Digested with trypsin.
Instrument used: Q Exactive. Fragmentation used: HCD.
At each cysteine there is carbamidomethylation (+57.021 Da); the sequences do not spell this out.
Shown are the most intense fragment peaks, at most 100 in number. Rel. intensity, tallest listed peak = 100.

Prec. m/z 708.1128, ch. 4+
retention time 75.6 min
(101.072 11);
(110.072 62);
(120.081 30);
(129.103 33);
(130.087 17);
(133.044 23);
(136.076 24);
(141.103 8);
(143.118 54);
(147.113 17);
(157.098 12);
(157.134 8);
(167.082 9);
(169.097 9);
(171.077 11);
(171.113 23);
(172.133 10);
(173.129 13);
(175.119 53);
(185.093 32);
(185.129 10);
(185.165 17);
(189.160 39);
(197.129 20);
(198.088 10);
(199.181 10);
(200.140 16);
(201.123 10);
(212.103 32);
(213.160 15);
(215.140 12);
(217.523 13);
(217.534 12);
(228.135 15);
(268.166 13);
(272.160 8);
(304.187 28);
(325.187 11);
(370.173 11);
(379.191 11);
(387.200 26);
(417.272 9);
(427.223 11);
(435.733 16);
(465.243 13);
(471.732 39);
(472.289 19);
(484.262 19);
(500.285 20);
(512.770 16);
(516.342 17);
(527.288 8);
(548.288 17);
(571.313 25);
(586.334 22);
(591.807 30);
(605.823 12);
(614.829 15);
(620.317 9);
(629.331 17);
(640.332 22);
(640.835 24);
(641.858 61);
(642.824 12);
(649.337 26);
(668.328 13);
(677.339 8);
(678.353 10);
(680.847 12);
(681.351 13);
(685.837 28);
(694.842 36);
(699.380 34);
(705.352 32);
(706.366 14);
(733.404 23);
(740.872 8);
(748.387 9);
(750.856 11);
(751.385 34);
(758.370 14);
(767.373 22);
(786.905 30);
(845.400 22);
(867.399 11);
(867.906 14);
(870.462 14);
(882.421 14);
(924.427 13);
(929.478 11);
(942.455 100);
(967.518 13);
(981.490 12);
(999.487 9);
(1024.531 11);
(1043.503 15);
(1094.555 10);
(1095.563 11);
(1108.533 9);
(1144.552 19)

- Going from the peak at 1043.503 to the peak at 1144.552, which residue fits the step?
  The step is 101.049; threonine (T) has residue mass 101.048 and matches it.

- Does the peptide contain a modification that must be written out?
  No.

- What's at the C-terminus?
  R, arginine.

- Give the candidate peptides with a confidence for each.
  PNISAHHISLASCLALTTPSEELPDR (0.99)

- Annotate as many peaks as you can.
  175.119: y(1) | 387.200: y(3) | 500.285: y(4) | 629.331: y(5) | 758.370: y(6) | 845.400: y(7) | 942.455: y(8) | 471.732: y(8) 2+ | 1043.503: y(9) | 1144.552: y(10) | 212.103: b(2) | 325.187: b(3) | 620.317: b(6) | 379.191: b(7) 2+ | 870.462: b(8) | 435.733: b(8) 2+ | 571.313: b(11) 2+ | 614.829: b(12) 2+ | 694.842: b(13) 2+ | 751.385: b(14) 2+ | 786.905: b(15) 2+ | 370.173: y(3)-NH3 | 465.243: b(5)-H2O | 427.223: b(8)-NH3 2+ | 605.823: b(12)-H2O 2+ | 685.837: b(13)-H2O 2+ | 272.160: ISA internal | 110.072: H immonium | 133.044: C(cam) immonium

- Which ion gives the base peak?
  At m/z 942.455: y(8), corresponding to the last 8 residues (PSEELPDR), charge 1+.